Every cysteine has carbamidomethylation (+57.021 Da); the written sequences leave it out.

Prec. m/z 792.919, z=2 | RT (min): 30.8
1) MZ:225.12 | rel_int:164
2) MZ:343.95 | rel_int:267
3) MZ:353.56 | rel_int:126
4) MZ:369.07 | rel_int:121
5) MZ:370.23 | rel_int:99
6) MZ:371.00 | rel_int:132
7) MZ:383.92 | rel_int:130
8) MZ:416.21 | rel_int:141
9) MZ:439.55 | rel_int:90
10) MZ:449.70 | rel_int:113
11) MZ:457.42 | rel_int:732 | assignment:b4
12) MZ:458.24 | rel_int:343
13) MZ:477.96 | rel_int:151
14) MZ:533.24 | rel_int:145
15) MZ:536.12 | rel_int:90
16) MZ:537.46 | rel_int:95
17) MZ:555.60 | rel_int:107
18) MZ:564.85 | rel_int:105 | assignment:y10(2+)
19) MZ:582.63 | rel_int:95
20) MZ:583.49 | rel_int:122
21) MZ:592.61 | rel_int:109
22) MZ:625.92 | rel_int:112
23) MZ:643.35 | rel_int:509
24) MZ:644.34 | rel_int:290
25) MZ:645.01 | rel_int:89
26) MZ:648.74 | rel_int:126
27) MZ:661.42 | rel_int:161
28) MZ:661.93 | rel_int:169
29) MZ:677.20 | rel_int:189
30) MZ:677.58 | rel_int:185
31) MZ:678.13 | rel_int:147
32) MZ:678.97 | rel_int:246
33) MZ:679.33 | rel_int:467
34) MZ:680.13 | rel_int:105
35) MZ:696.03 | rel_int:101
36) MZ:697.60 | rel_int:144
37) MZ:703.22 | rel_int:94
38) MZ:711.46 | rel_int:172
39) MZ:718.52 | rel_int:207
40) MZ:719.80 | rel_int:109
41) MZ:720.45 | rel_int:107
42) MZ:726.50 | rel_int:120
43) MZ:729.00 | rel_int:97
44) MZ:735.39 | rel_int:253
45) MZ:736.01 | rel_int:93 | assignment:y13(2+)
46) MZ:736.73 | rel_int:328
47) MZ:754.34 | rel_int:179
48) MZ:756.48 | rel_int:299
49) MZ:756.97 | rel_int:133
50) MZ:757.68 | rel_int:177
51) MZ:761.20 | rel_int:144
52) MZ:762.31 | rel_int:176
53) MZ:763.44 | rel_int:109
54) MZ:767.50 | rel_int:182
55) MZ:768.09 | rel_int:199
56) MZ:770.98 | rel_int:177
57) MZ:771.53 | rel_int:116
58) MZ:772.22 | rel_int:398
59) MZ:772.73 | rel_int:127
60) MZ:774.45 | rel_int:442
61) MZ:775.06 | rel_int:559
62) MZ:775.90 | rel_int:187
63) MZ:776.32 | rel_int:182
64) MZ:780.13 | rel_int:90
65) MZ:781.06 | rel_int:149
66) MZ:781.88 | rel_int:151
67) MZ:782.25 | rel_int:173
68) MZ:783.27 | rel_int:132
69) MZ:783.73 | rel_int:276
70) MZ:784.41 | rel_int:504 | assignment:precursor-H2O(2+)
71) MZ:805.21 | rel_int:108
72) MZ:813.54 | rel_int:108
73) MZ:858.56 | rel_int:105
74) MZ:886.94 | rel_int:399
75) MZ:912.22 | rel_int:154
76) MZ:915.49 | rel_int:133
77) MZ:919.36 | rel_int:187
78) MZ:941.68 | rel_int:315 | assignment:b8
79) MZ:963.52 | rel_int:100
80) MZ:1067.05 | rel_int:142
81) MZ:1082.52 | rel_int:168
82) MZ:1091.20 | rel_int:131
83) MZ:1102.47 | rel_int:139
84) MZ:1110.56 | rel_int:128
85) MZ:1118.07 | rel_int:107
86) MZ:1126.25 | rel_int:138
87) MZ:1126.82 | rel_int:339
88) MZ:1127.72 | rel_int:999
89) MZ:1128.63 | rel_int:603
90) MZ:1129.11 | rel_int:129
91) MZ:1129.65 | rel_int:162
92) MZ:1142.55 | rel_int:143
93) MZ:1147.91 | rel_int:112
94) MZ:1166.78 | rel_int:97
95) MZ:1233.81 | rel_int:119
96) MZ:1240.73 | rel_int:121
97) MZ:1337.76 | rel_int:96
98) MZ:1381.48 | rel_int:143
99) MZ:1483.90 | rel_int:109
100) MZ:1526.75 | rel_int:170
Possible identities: {"NDVQEEILSKPQGK": 0.55}

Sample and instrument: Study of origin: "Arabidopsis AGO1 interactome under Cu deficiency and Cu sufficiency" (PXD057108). The sample analysed here came from Arabidopsis thaliana. Conditions of this sample: strain: Col-0; material: seedlings; time: 12 days growth; extract: Strep-Tactin affinity purification of TST-AGO1 complexes. The sample was digested using trypsin. The instrument in this experiment was Orbitrap Fusion; ions were fragmented by CID. Fragment tolerance: 0.5 m/z.